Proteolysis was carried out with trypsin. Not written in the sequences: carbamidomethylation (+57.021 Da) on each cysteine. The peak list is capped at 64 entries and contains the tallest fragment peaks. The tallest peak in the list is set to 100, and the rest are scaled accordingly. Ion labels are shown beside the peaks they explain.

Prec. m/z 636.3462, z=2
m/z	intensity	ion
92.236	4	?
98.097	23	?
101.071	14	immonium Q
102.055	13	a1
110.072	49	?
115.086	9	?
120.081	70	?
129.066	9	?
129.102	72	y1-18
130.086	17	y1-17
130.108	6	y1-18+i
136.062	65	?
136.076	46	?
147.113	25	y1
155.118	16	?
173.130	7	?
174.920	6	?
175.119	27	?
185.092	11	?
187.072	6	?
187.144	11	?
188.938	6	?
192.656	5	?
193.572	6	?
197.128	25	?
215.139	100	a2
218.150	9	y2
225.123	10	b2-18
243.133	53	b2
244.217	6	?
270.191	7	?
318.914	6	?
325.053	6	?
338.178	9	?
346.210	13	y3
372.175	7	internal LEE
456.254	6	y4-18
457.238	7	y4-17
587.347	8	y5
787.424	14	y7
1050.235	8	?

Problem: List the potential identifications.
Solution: EILEEALQQAK
ID confidence: 99%
Runners-up: none found